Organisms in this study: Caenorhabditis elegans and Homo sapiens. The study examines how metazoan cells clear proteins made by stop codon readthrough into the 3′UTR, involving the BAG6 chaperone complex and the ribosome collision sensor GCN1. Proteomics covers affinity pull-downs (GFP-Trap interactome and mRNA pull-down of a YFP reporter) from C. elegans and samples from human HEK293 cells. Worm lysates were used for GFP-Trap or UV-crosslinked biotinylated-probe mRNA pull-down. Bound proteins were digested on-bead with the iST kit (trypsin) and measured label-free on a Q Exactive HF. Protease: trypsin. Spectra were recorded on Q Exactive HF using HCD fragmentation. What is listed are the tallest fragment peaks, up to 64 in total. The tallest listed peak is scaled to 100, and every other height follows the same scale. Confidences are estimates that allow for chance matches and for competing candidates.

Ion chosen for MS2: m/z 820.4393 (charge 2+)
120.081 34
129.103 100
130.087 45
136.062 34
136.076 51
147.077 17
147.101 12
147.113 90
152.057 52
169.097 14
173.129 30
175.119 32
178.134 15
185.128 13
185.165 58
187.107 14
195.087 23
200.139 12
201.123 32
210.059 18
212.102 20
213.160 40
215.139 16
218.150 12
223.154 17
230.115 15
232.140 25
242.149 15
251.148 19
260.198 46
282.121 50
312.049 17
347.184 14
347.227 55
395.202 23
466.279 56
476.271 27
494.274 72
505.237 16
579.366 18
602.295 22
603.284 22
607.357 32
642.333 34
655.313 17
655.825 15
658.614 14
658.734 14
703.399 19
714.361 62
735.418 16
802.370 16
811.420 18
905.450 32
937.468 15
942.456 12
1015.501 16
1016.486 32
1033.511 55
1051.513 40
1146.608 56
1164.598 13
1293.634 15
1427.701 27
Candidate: LVSGHIQSDNLESLK
Probability correct: 0.99
Mods: none | Explained intensity: 69% | Backbone bonds with an ion: 11 of 14 | Observed mass: 1638.864 Da | Order not shown by the fragments: L1-V2, S3-G4, S8-D9
Identified fragments:
120.081 34 none
129.103 100 y1-H2O
130.087 45 y1-NH3
136.062 34 none
136.076 51 none
147.077 17 none
147.101 12 none
147.113 90 y1
152.057 52 none
169.097 14 VS-H2O internal
173.129 30 SL-CO internal
175.119 32 none
178.134 15 none
185.128 13 none
185.165 58 a2
187.107 14 VS internal
195.087 23 GH internal
200.139 12 none
201.123 32 SL internal
210.059 18 none
212.102 20 none
213.160 40 b2
215.139 16 none
218.150 12 none
223.154 17 HI-CO internal
230.115 15 none
232.140 25 none
242.149 15 IQ internal
251.148 19 HI internal
260.198 46 y2
282.121 50 SGH internal
312.049 17 none
347.184 14 none
347.227 55 y3
395.202 23 SGHI internal
466.279 56 a5
476.271 27 y4
494.274 72 b5
505.237 16 none
579.366 18 none
602.295 22 none
603.284 22 none
607.357 32 b6
642.333 34 y11(2+)
655.313 17 none
655.825 15 none
658.614 14 none
658.734 14 none
703.399 19 y6
714.361 62 y13(2+)
735.418 16 b7
802.370 16 none
811.420 18 parent-H2O(2+)
905.450 32 y8
937.468 15 b9
942.456 12 none
1015.501 16 y9-H2O
1016.486 32 y9-NH3
1033.511 55 y9
1051.513 40 b10
1146.608 56 y10
1164.598 13 b11
1293.634 15 b12
1427.701 27 y13